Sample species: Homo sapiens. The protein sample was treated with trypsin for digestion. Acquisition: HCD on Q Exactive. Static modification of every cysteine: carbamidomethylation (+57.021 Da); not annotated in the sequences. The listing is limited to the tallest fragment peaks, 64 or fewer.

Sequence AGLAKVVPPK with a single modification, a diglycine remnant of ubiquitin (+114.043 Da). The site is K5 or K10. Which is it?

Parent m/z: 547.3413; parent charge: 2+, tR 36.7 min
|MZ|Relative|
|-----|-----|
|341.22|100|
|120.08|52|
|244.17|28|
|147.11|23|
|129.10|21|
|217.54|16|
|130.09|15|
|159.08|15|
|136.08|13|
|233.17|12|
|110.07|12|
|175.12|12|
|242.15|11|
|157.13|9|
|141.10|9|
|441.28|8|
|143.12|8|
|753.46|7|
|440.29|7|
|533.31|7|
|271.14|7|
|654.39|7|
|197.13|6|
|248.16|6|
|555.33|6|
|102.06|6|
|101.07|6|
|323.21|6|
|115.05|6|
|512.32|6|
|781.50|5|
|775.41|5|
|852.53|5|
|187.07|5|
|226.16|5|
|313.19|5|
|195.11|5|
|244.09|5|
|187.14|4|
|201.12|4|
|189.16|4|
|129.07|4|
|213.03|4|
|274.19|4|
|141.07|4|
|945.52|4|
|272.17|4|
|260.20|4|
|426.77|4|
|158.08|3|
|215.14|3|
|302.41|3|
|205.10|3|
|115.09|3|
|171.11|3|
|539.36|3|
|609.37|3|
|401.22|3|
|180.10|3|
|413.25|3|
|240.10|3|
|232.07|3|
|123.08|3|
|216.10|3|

Judged by y1 at 147.11, y2 at 244.17 and y3 at 341.22, the fit is to K5 and not to K10. The modification is assigned to K5: AGLAK(+114.04)VVPPK.

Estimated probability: 0.99
Interpreted peaks:
a2: 101.07
b2: 129.07
y1-H2O: 129.10
y1-NH3: 130.09
int GL-CO: 143.12
y1: 147.11
int GL: 171.11
int PP: 195.11
int VP: 197.13
y2-H2O: 226.16
b3: 242.15
y2: 244.17
b4: 313.19
y3-H2O: 323.21
y3: 341.22
int AK(+114.04)V: 413.25
y7++: 426.77
y4: 440.29
int K(+114.04)VV: 441.28
int AK(+114.04)VV: 512.32
y5: 539.36
b5: 555.33
b6: 654.39
b7: 753.46
y6: 781.50
y7: 852.53